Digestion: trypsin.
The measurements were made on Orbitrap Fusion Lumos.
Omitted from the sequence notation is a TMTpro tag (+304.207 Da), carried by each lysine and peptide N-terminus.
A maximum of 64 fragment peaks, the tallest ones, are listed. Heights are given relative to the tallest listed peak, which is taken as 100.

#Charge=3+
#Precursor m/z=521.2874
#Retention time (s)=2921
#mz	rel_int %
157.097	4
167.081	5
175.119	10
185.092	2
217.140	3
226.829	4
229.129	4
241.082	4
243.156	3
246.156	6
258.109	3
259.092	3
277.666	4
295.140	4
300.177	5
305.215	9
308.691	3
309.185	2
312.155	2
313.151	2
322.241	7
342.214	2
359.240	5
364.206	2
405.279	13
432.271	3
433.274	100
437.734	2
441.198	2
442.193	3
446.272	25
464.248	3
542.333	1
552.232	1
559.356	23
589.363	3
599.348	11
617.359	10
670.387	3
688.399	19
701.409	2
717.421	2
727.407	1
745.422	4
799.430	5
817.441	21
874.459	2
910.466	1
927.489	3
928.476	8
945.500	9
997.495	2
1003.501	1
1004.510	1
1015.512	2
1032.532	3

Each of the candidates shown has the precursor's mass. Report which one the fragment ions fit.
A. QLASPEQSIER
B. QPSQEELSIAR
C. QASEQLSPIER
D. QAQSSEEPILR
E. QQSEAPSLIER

B. Matched b and y ion counts: 2 for A, 14 for B, 2 for C, 2 for D and 6 for E.

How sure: secure
Annotated peaks: 157.10 = int. PS-CO | 167.08 = int. PS-H2O | 175.12 = y1 | 185.09 = int. PS | 229.13 = y2-NH3 | 241.08 = int. EE-H2O | 246.16 = y2 | 258.11 = int. QE | 259.09 = int. EE | 295.14 = int. PSQ-H2O | 305.22 = whole tag | 313.15 = int. PSQ | 342.21 = y3-NH3 | 359.24 = y3 | 405.28 = a1 | 433.27 = b1 | 442.19 = int. PSQE | 446.27 = y4 | 464.25 = y8-H2O^2+ | 542.33 = y5-NH3 | 559.36 = y5 | 589.36 = a3 | 599.35 = b3-H2O | 617.36 = b3 | 670.39 = y6-H2O | 688.40 = y6 | 717.42 = a4 | 727.41 = b4-H2O | 745.42 = b4 | 799.43 = y7-H2O | 817.44 = y7 | 874.46 = b5 | 927.49 = y8-H2O | 928.48 = y8-NH3 | 945.50 = y8 | 1003.50 = b6 | 1004.51 = b6 M+1 | 1015.51 = y9-NH3 | 1032.53 = y9